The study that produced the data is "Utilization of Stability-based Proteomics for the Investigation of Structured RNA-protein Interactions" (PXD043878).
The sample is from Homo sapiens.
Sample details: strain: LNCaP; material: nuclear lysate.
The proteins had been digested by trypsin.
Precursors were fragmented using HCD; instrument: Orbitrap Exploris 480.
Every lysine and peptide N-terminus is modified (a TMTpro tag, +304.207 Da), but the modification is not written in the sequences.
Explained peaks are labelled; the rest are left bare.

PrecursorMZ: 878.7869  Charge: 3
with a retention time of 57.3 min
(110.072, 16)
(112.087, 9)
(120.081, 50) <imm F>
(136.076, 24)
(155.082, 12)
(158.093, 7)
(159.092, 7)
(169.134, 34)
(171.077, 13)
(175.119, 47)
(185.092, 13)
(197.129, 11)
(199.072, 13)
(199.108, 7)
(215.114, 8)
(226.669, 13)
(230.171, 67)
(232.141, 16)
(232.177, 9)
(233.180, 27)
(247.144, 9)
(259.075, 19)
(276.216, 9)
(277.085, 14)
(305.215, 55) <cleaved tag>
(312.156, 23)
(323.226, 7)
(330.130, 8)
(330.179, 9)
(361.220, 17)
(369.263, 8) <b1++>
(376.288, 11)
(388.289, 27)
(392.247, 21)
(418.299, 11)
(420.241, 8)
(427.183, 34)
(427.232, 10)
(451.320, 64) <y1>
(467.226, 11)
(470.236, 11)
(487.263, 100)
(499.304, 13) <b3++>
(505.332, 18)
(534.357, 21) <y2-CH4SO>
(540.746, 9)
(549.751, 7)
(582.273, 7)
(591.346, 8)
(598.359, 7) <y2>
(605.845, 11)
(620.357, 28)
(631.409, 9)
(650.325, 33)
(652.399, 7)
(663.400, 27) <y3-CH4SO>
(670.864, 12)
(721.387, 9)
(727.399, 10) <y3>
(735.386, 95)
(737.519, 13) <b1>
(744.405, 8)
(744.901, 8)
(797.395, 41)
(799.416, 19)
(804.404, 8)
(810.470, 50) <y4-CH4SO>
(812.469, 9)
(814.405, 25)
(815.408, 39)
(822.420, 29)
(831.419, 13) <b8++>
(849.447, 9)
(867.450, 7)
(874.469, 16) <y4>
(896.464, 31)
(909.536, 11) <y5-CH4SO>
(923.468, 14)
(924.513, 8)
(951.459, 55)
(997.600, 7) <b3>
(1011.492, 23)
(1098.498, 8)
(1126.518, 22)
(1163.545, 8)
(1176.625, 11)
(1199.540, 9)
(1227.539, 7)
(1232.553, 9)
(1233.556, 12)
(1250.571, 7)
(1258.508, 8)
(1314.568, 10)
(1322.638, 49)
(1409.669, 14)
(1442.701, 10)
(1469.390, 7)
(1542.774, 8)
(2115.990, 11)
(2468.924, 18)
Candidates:
1. KMEMEM(ox)EQVFEM(ox)K | low, 60%
2. KMEM(ox)EMEQVFEM(ox)K | low, 40%
From protein: Septin-7 (SEPTIN7, Q16181)
Protein positions: 352-364
Protein's organism: Homo sapiens